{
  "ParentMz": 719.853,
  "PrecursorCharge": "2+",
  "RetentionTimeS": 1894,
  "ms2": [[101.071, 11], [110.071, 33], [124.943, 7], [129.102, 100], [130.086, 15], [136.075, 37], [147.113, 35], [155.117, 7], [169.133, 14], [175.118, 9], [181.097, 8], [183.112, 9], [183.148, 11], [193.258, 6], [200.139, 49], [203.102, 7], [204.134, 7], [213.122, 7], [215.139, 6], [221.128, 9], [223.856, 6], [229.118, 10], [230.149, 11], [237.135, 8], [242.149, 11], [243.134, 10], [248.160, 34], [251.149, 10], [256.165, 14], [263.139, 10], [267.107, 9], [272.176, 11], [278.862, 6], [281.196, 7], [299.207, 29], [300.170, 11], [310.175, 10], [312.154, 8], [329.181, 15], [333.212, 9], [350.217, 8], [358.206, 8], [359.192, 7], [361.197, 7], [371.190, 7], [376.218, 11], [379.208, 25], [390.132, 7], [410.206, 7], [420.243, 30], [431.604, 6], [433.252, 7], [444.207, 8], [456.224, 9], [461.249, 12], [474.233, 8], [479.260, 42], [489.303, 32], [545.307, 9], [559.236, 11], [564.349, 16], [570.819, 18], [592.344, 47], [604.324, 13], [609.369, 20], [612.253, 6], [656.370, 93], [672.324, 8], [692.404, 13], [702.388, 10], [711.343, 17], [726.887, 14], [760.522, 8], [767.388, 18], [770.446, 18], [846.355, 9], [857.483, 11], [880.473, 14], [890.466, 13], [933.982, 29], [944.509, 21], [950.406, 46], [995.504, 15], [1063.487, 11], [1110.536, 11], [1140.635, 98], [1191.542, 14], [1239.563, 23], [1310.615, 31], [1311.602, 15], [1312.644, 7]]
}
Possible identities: {"KAEDDLYDLQTK": "90%"}
Elemental formula: C62H99N15O24 | Cleavages seen: 11 of 11
Matched peaks: {"y1 +K": 147.11, "y2 +T": 248.16, "y3 +Q": 376.22, "y4 +L": 489.30, "y5 +D": 604.32, "y6 +Y": 767.39, "y7 +L": 880.47, "y8 +D": 995.50, "y9 +D": 1110.54, "y10 +E": 1239.56, "y11 +A": 1310.62, "b2 +KA": 200.14, "b3 +E": 329.18, "b4 +D": 444.21, "b5 +D": 559.24, "b6 +L": 672.32, "b8 +YD": 950.41, "b9 +L": 1063.49, "b10 +Q": 1191.54, "y1-H2O": 129.10, "y1-NH3": 130.09, "y2-H2O": 230.15, "y3-H2O": 358.21, "y3-NH3": 359.19, "b2-NH3": 183.11, "b3-NH3": 312.15, "precursor-NH3^2": 711.34, "Imm-Q": 101.07, "Imm-Y": 136.08}

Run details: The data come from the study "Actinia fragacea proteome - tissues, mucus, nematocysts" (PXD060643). The sample comes from Actinia fragacea. Sample details: material: nematocysts; extract: SDT buffer protein extract, trypsin digest. Enzymatic digestion was performed using trypsin. The measurements were made on Q Exactive HF.